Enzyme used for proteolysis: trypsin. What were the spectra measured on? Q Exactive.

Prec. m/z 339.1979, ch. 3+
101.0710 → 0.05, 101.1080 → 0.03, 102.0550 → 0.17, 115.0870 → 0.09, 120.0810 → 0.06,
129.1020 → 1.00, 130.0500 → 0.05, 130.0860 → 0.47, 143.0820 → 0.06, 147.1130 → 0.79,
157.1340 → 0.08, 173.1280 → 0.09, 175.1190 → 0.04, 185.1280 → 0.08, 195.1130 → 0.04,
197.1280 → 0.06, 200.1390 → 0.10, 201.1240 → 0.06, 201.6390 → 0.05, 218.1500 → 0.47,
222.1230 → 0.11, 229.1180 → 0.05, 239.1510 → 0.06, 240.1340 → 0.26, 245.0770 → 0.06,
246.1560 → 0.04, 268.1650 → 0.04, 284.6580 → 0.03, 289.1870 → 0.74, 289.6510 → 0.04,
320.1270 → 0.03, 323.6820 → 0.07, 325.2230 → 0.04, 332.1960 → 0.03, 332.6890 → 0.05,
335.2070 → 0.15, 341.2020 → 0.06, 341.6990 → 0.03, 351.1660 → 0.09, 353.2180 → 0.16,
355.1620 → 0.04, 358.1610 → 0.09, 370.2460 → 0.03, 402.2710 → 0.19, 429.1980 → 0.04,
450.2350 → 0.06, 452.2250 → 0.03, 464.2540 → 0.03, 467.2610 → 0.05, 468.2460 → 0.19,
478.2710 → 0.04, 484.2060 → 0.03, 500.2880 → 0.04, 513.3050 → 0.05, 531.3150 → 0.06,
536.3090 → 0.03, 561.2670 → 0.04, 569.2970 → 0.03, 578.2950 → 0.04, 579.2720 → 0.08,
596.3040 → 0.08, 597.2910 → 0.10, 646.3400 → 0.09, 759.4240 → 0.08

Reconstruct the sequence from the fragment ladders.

Precursor m/z 339.1979, charge 3+, neutral mass 1014.572 Da.

Reading from the C-terminal end, the y series starts at water plus a proton (19.018):
y1 147.1130: +128.0952 = K
y2 218.1500: +71.0370 = A
y3 289.1870: +71.0370 = A
y4 402.2710: +113.0840 = L/I
y5 531.3150: +129.0440 = E
y6 646.3400: +115.0250 = D
y7 759.4240: +113.0840 = L/I
From the last y ion to the intact peptide (MH+): 256.16 = maybe K + Q; order not shown

What the steps support is [gap 256.16]LDELAAK; they leave the rest open. L = Leu or Ile.

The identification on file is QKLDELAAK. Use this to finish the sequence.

QK weighs 256.154, for the gap of 256.16.
The peptide's calculated mass is 1014.571 Da.

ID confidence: confident, 99%
Identified fragments:
147.1130	y1
218.1500	y2
289.1870	y3
402.2710	y4
201.6390	y4++
531.3150	y5
646.3400	y6
759.4240	y7
370.2460	b3
129.1020	y1-H2O
130.0860	y1-NH3
200.1390	y2-H2O
201.1240	y2-NH3
513.3050	y5-H2O
239.1510	b2-H2O
240.1340	b2-NH3
120.0810	b2-H2O++
353.2180	b3-NH3
467.2610	b4-H2O
468.2460	b4-NH3
596.3040	b5-H2O
597.2910	b5-NH3
101.0710	a1
115.0870	internal-AA-CO
143.0820	internal-AA
157.1340	internal-LA-CO
185.1280	internal-LA
229.1180	internal-LD
245.0770	internal-DE
358.1610	internal-LDE
429.1980	internal-DELA
101.1080	immonium K
102.0550	immonium E